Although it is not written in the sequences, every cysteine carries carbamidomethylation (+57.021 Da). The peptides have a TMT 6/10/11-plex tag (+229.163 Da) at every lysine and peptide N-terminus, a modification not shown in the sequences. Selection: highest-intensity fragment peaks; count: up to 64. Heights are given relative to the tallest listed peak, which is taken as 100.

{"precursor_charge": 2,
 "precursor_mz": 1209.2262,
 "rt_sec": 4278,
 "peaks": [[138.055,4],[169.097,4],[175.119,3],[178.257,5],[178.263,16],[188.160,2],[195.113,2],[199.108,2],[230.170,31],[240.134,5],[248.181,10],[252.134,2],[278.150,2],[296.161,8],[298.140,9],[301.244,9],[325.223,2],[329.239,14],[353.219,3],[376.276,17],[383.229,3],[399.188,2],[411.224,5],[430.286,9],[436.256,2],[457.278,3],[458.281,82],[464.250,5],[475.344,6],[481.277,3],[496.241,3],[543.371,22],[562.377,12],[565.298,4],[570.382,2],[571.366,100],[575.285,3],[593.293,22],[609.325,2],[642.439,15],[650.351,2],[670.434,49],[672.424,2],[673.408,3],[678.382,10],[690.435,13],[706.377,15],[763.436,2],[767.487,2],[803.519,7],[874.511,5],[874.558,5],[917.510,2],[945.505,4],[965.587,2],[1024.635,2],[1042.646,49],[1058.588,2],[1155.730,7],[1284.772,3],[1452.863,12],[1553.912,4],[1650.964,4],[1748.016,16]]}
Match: VELVPPTPAEIPAAIQSVK (0.99)
Modifications: only the fixed ones | Molecular formula: C106[13C]8H191N23[15N]2O31 | Error: +1.3 ppm | Precursor neutral mass: 2416.438 Da
Fragment matches:
* 376.276 = y1
* 475.344 = y2
* 562.377 = y3
* 690.435 = y4
* 803.519 = y5
* 874.558 = y6
* 1042.646 = y8
* 1155.730 = y9
* 1284.772 = y10
* 1452.863 = y12
* 1553.912 = y13
* 1650.964 = y14
* 1748.016 = y15
* 874.511 = y15^2
* 329.239 = b1
* 458.281 = b2
* 571.366 = b3
* 670.434 = b4
* 767.487 = b5
* 965.587 = b7
* 672.424 = y4-18
* 673.408 = y4-17
* 1024.635 = y8-18
* 301.244 = a1
* 430.286 = a2
* 543.371 = a3
* 642.439 = a4
* 169.097 = internal PA
* 195.113 = internal PP
* 199.108 = internal PT
* 240.134 = internal PAA
* 278.150 = internal PPT-18
* 296.161 = internal PPT
* 298.140 = internal PAE
* 353.219 = internal IPAA
* 399.188 = internal TPAE
* 411.224 = internal PAEI
* 464.250 = internal PPTPA
* 481.277 = internal PAAIQ
* 496.241 = internal PTPAE
* 593.293 = internal PPTPAE
* 609.325 = internal PTPAEI
* 230.170 = whole tag

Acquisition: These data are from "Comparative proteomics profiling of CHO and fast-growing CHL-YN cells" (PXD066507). The sample originates from Cricetulus griseus. The protease used was trypsin. For these measurements the instrument was Orbitrap Fusion Lumos and fragmentation was done by HCD.